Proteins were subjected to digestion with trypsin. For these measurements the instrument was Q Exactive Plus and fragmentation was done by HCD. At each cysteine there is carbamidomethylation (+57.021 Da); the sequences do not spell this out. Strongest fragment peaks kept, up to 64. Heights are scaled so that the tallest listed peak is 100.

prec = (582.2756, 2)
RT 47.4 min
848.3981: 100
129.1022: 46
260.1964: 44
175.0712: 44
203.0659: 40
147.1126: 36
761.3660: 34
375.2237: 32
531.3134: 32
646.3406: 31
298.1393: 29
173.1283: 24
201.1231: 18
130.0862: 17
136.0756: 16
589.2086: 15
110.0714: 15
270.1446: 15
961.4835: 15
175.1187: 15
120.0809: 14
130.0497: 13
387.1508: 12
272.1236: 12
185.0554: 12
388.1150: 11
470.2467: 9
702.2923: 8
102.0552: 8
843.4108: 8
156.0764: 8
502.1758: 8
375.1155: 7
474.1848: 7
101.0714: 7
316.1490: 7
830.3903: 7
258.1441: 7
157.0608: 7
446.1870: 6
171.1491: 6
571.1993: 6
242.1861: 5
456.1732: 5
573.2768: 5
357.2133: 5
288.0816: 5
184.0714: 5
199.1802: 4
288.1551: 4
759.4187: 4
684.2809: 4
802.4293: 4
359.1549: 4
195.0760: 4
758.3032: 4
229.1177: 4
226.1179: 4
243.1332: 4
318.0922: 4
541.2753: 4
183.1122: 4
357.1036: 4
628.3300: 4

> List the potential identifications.
DSLSDDGVDLK
Probability correct: 0.99
Runners-up: nothing close

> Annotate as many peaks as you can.
129.1022 (y1-18), 130.0862 (y1-17), 147.1126 (y1), 173.1283 (SL-28 internal), 175.0712 (a2), 183.1122 (SL-18 internal), 185.0554 (b2-18), 201.1231 (SL internal), 203.0659 (b2), 229.1177 (DL internal), 242.1861 (y2-18), 260.1964 (y2), 272.1236 (DGV internal), 288.0816 (DDG internal), 288.1551 (a3), 298.1393 (b3-18), 316.1490 (b3), 318.0922 (SDD internal), 357.2133 (y3-18), 375.1155 (SDDG internal), 375.2237 (y3), 387.1508 (DDGV internal), 531.3134 (y5), 628.3300 (y6-18), 646.3406 (y6), 761.3660 (y7), 830.3903 (y8-18), 848.3981 (y8), 961.4835 (y9)